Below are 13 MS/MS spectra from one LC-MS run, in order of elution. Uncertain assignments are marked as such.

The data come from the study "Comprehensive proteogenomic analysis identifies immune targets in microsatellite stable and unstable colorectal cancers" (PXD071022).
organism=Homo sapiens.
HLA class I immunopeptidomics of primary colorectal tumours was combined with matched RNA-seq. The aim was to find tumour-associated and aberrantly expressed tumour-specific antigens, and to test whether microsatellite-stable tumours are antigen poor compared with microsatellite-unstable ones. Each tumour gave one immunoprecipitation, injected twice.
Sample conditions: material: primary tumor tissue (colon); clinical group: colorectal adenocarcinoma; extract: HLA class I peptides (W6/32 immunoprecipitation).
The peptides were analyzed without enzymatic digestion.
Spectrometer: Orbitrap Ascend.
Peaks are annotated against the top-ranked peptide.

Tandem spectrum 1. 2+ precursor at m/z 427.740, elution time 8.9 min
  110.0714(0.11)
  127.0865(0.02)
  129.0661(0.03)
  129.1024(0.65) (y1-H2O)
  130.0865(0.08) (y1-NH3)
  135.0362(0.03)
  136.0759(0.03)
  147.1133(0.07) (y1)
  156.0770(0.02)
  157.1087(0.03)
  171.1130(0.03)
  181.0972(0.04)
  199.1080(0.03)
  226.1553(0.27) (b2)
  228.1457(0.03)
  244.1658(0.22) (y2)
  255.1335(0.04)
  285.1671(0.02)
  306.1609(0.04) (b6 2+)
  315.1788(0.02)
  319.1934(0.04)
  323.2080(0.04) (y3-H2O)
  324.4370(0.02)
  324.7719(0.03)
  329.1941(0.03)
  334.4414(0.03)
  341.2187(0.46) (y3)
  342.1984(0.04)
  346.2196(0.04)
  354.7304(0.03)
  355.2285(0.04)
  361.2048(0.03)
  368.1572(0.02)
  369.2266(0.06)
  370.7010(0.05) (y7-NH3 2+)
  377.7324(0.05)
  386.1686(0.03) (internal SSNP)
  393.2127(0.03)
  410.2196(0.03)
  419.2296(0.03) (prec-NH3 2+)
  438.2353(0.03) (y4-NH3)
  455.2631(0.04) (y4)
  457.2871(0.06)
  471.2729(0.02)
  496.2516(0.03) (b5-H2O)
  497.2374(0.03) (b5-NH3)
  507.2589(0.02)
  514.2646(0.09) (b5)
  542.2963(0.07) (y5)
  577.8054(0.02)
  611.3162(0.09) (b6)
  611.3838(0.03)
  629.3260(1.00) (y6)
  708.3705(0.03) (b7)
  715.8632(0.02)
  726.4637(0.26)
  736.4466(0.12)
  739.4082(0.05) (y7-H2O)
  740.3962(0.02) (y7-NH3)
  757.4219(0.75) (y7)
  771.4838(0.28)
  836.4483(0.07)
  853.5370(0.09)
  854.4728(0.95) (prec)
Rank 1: PKSSNPPK [99%]
Formula: C37H63N11O12; Theoretical neutral mass: 853.4658 Da; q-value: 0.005; Protein match: Phospholipid-transporting ATPase VB (ATP10B, O94823); Position in protein: 1382-1389; Order not fixed by the main ion series: none

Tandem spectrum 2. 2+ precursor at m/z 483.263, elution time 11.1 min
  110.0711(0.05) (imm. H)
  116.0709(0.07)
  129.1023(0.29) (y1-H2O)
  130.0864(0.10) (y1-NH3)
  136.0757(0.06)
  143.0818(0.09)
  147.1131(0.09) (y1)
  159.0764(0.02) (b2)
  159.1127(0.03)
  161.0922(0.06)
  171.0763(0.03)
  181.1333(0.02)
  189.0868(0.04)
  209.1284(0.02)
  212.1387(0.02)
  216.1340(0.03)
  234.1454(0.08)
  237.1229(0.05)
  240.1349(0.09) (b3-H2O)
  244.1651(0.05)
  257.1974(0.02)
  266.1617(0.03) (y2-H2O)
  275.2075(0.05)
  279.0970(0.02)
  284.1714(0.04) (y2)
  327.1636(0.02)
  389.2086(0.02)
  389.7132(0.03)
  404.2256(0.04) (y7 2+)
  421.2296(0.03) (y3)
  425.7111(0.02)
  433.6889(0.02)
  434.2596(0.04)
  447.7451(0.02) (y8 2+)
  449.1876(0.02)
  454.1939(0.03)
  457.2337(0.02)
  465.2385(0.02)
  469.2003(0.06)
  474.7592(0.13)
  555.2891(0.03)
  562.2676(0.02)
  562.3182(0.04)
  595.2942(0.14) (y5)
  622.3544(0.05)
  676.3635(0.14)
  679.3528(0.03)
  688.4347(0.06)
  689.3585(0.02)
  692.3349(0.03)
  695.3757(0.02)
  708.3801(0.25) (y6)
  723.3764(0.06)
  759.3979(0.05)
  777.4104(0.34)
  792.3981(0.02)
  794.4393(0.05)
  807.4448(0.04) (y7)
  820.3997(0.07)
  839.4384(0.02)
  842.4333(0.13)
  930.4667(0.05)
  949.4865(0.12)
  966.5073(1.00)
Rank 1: ASVLSSHHK [99%]
Formula: C41H68N14O13; Theoretical neutral mass: 964.5090 Da; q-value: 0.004; Protein match: Adiponectin receptor protein 2 (ADIPOR2, Q86V24); Position in protein: 48-56; Order not fixed by the main ion series: none
Probably co-isolated: STTNQSISK, charge 2, m/z 483.25; its peaks: 189.0868 (b2) | 234.1454 (y2) | 434.2596 (y4) | 562.3182 (y5) | 676.3635 (y6) | 777.4104 (y7)

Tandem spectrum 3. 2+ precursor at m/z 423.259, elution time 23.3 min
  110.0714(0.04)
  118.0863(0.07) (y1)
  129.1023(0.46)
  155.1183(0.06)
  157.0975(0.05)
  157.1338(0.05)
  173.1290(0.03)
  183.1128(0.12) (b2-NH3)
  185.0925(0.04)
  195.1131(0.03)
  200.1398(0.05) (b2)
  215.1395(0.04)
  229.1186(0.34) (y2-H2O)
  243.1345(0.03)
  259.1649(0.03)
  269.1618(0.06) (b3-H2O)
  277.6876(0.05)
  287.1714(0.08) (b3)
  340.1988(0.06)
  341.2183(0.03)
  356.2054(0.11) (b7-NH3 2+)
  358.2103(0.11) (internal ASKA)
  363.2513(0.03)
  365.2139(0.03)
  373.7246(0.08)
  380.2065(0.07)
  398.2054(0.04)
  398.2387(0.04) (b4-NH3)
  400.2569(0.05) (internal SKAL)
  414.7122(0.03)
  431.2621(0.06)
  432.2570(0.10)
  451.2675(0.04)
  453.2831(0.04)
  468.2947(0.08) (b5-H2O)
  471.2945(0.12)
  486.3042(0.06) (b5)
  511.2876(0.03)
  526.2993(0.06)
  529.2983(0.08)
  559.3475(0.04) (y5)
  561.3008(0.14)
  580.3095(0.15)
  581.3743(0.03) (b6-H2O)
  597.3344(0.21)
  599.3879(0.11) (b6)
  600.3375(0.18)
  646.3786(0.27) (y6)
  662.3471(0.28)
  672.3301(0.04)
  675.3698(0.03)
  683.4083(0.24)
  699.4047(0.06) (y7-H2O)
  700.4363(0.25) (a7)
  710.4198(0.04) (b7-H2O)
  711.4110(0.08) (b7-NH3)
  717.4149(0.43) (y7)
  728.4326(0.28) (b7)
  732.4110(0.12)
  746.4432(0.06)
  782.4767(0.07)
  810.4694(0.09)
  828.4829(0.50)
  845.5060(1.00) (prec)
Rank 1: KASKALEV [98%]
Formula: C37H68N10O12; Theoretical neutral mass: 844.5018 Da; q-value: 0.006; Protein match: Melanoma-associated antigen D2 (MAGED2, Q9UNF1); Position in protein: 44-51; Order not fixed by the main ion series: K4-A5

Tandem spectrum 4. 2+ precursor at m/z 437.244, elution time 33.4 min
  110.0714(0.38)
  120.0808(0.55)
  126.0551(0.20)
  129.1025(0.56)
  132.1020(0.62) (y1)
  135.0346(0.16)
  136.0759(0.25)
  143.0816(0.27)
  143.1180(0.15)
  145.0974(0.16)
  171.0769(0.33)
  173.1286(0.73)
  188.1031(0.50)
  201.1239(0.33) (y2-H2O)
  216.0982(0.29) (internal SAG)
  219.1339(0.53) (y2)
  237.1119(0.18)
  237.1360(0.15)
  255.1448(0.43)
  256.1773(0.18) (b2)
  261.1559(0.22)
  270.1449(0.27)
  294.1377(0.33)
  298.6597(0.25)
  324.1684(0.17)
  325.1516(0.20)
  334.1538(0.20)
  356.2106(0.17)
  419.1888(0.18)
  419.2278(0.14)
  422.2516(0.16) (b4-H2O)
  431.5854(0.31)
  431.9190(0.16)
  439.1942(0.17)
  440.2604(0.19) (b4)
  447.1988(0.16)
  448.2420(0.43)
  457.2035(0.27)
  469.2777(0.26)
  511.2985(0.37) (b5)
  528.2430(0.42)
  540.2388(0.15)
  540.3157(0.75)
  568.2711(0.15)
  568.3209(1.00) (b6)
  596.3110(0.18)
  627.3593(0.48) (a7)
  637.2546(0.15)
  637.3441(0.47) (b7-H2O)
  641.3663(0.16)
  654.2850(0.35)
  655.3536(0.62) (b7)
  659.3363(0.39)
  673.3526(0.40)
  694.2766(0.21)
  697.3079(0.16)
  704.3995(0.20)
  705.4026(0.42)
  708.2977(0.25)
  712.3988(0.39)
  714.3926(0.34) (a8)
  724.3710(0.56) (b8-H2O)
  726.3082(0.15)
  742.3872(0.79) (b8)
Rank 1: RVPSAGSSL [95%]
Formula: C36H64N12O13; Theoretical neutral mass: 872.4716 Da; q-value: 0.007; Protein match: SMC5-SMC6 complex localization factor protein 2 (SLF2, Q8IX21); Position in protein: 478-486; Order not fixed by the main ion series: R1-V2, P3-S4

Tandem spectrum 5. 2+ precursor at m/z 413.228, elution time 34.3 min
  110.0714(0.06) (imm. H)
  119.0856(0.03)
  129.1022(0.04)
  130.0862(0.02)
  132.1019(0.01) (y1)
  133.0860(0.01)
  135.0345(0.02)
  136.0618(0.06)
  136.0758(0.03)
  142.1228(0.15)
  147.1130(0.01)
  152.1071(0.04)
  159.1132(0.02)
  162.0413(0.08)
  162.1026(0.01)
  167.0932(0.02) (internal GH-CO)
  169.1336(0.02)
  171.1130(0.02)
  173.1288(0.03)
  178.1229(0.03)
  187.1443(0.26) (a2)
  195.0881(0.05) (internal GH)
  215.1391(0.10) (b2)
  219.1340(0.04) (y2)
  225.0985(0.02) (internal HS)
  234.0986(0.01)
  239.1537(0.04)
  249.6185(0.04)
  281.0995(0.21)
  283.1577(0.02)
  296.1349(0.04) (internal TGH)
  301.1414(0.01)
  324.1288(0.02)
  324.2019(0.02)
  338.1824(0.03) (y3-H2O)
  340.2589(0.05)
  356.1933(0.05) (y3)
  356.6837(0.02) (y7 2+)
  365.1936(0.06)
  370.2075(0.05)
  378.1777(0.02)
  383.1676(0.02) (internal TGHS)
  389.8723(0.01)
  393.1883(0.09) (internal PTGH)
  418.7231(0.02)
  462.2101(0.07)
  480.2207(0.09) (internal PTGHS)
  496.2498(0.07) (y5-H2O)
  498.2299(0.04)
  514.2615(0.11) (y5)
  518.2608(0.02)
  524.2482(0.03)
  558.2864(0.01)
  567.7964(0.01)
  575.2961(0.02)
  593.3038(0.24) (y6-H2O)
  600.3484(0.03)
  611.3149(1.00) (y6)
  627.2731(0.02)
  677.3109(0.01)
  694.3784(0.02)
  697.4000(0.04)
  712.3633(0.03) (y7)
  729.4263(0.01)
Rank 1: ITPTGHSL [95%]
Formula: C36H60N10O12; Theoretical neutral mass: 824.4392 Da; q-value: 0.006; Protein match: Septin-8 (SEPTIN8, Q92599); Position in protein: 157-164; Order not fixed by the main ion series: T4-G5

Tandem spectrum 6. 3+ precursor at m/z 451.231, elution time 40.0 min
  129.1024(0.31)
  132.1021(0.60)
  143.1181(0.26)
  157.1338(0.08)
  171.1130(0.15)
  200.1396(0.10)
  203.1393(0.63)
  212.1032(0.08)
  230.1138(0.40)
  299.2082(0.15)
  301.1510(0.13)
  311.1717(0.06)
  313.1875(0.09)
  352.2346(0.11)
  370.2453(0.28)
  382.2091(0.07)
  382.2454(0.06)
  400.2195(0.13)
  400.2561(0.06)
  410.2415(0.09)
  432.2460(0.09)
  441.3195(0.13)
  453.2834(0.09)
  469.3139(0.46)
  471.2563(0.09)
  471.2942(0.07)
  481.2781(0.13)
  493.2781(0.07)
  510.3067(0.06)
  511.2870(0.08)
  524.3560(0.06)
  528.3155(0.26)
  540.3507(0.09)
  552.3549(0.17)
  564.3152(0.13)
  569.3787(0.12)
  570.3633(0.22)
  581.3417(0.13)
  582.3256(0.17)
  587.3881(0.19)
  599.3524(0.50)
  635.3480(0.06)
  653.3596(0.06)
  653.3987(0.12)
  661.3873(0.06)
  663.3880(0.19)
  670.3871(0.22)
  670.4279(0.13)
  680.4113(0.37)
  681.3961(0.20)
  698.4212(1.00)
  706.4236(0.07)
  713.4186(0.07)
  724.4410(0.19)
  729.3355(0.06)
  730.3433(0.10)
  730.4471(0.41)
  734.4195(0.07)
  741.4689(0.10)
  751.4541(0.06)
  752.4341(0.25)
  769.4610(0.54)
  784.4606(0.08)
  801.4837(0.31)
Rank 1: no reliable match
A peptide near this m/z would explain some peaks: VAKAVTQAL, charge 2, m/z 450.78; its peaks: 132.1021 (y1) | 171.1130 (b2) | 203.1393 (y2) | 299.2082 (b3) | 370.2453 (b4) | 432.2460 (y4) | 469.3139 (b5) | 570.3633 (b6) | 698.4212 (b7) | 730.4471 (y7) | 769.4610 (b8) | 801.4837 (y8)

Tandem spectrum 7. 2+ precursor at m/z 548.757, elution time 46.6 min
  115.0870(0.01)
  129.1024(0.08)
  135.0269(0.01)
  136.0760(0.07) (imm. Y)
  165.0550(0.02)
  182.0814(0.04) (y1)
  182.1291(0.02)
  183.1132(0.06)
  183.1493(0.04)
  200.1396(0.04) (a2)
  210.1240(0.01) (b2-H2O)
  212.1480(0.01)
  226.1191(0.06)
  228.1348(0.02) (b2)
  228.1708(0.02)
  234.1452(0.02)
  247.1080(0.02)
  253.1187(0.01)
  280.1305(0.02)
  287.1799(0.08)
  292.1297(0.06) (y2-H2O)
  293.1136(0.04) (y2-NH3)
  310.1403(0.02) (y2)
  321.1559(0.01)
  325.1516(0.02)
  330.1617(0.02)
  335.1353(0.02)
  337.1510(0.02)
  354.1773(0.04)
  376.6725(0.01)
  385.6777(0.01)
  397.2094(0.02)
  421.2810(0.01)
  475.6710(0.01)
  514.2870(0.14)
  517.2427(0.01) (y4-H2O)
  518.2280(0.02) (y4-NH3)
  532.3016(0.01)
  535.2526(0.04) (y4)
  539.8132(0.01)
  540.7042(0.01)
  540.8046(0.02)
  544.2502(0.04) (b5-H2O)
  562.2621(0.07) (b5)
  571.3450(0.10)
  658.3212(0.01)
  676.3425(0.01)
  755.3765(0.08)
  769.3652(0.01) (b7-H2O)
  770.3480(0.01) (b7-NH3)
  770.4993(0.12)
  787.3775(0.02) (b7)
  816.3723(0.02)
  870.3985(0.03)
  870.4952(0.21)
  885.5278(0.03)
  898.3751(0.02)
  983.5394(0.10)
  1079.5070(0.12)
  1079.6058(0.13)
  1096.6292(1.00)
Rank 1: QVYGNPQQY [85%]; alternatively another sequence or form [15%]
Formula: C49H69N13O16; Theoretical neutral mass: 1095.4985 Da; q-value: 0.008; Protein match: Nucleolysin TIAR (TIAL1, Q01085); Position in protein: 298-306; Order not fixed by the main ion series: Q1-V2, Y3-N5, P6-Q7

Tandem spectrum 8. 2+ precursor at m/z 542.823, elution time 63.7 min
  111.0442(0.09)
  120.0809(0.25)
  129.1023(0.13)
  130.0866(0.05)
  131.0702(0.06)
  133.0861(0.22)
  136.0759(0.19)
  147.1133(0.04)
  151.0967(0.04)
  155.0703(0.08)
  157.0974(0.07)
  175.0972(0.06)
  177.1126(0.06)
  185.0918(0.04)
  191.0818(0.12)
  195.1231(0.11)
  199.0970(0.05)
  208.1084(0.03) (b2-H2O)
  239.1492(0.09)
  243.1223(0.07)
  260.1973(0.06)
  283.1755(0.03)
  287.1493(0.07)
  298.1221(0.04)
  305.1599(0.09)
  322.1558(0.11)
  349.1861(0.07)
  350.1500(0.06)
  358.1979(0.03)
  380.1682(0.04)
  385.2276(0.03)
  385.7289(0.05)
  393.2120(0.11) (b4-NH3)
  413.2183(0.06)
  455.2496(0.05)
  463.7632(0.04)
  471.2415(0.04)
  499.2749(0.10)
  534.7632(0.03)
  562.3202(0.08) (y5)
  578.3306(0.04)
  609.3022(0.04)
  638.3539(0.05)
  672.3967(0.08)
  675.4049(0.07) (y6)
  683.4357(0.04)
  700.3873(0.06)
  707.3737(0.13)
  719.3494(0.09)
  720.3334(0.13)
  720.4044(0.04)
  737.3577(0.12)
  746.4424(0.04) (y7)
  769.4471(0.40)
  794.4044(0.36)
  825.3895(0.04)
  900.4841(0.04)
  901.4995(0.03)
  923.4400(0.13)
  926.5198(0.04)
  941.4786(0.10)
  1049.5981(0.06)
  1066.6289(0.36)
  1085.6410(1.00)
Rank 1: QPLALTKNSL [55%]; alternatively another sequence or form [45%]

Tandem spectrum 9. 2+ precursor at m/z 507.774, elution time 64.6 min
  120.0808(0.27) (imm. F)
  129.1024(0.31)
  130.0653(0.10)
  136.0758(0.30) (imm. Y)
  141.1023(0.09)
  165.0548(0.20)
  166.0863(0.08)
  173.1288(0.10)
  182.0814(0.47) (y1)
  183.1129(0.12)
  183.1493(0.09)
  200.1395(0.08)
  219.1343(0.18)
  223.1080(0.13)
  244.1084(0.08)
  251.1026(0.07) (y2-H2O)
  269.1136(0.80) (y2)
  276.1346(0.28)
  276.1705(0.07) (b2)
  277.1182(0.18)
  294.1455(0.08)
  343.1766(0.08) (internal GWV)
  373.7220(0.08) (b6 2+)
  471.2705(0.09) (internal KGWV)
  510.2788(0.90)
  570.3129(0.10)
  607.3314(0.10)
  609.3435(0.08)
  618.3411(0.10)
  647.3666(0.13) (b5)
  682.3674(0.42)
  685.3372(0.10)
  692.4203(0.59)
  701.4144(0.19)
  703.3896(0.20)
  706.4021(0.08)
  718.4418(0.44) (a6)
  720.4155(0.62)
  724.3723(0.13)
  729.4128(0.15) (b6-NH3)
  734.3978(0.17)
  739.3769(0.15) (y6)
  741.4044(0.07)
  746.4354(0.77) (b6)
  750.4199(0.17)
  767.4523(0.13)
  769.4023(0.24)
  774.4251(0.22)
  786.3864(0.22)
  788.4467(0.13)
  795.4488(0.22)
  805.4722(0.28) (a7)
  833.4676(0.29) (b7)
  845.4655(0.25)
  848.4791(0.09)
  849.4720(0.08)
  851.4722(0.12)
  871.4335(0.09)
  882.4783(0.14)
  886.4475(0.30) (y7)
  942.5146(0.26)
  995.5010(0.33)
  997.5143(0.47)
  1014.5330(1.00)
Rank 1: KFKGWVSY [95%]
Formula: C51H71N11O11; Theoretical neutral mass: 1013.5335 Da; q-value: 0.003; Protein match: Rho GTPase-activating protein 7 (DLC1, Q96QB1); Position in protein: 1339-1346; Order not fixed by the main ion series: K3-W5
Probably co-isolated: RPAANPIQF, charge 2, m/z 507.28; its peaks: 166.0863 (y1) | 294.1455 (y2) | 510.2788 (b5) | 607.3314 (b6) | 720.4155 (b7) | 848.4791 (b8)

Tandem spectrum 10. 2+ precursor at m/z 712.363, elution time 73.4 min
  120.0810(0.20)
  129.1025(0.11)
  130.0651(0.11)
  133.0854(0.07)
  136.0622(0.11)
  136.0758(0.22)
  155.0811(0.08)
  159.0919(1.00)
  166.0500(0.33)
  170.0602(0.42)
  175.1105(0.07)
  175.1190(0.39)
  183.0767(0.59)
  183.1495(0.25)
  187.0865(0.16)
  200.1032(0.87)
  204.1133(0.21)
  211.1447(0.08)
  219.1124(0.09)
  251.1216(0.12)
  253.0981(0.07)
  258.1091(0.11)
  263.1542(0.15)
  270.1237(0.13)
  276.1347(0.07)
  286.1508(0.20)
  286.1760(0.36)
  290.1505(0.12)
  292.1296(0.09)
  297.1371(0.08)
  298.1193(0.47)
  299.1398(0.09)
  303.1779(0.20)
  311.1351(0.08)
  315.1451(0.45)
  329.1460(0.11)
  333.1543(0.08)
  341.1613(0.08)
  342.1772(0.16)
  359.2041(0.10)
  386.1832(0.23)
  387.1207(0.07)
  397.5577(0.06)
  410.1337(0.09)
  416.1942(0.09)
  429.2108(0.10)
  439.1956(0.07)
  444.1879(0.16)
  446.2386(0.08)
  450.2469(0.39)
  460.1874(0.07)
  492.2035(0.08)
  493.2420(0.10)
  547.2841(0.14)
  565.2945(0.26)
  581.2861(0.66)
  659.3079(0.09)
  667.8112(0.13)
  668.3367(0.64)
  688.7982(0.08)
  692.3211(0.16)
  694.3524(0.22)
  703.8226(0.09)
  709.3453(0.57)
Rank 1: unknown

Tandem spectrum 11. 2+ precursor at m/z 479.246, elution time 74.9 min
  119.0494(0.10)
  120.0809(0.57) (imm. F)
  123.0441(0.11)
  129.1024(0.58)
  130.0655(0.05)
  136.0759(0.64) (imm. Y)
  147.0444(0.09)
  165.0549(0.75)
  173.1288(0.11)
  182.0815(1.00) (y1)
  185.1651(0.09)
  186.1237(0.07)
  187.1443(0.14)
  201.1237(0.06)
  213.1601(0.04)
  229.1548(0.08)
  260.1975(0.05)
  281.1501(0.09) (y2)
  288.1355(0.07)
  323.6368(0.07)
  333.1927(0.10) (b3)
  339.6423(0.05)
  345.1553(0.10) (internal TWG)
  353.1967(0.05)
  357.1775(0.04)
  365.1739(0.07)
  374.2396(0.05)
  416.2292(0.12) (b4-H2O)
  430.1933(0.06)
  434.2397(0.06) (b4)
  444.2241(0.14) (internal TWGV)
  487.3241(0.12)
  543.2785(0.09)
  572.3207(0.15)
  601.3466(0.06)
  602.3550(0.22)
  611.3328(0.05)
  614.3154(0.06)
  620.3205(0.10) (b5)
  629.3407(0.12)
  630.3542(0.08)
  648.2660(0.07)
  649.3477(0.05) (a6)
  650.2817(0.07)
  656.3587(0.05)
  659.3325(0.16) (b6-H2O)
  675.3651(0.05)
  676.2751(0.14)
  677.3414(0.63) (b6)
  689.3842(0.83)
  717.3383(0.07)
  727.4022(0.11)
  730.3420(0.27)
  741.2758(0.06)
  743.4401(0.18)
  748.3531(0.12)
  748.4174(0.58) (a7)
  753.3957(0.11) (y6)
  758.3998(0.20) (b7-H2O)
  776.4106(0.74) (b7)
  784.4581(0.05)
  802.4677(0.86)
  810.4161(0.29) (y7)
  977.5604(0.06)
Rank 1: FGKTWGVY [98%]
Formula: C48H64N10O11; Theoretical neutral mass: 956.4756 Da; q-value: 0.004; Protein match: Laminin subunit beta-1 (LAMB1, P07942); Position in protein: 156-163; Order not fixed by the main ion series: none
Probably co-isolated: GVLSDINLK, charge 2, m/z 479.78; its peaks: 260.1975 (y2) | 374.2396 (y3) | 487.3241 (y4) | 602.3550 (y5) | 689.3842 (y6) | 802.4677 (y7)

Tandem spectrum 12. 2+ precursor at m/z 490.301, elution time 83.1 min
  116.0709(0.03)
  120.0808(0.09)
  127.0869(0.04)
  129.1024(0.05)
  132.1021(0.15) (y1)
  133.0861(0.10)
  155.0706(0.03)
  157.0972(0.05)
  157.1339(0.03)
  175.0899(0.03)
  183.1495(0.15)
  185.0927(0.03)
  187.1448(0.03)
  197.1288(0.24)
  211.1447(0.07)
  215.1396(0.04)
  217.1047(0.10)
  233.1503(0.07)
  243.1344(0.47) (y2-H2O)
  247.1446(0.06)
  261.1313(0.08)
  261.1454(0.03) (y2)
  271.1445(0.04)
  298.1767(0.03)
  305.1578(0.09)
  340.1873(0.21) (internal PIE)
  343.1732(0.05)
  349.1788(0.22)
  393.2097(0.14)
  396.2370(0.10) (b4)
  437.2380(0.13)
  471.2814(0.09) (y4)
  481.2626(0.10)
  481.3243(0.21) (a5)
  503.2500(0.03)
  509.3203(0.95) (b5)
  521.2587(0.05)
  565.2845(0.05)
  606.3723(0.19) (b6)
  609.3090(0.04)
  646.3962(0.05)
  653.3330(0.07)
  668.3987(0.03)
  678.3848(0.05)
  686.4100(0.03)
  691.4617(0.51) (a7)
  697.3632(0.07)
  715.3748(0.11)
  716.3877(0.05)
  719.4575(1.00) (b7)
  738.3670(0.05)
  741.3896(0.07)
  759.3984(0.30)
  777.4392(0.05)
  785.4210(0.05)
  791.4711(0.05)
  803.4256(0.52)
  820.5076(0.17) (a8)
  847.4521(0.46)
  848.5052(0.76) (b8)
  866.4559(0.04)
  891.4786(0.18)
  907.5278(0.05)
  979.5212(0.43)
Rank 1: RPAAIPIEI [90%]
Formula: C45H78N12O12; Theoretical neutral mass: 978.5862 Da; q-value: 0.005; Protein match: Serine/threonine-protein kinase 38-like (STK38L, Q9Y2H1); Position in protein: 394-402; Order not fixed by the main ion series: R1-A4

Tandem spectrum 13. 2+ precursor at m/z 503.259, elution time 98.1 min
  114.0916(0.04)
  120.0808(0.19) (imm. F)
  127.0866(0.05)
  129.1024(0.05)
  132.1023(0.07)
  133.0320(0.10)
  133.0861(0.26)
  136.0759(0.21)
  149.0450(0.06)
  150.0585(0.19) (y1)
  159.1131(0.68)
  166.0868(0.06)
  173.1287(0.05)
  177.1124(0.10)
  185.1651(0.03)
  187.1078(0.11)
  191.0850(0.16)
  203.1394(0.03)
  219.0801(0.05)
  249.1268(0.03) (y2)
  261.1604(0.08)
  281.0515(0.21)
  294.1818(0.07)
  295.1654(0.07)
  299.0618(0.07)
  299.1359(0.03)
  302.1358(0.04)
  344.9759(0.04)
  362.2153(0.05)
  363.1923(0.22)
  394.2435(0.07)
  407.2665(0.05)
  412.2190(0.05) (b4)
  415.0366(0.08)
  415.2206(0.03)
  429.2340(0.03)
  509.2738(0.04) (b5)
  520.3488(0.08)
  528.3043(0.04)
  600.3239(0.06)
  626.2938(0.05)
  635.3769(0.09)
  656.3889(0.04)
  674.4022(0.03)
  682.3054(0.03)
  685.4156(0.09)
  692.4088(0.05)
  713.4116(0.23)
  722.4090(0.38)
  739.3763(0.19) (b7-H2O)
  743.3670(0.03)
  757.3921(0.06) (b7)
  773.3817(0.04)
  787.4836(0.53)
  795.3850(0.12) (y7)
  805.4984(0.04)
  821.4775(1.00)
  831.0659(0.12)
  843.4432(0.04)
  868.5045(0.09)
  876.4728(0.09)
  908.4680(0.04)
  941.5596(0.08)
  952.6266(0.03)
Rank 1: IPNSPFTVM [85%]; alternatively another sequence or form [15%]
Formula: C46H72N10O13S; Theoretical neutral mass: 1004.5001 Da; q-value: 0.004; Protein match: Filamin-B (FLNB, O75369); Position in protein: 1695-1703; Order not fixed by the main ion series: I1-P2, N3-S4, F6-T7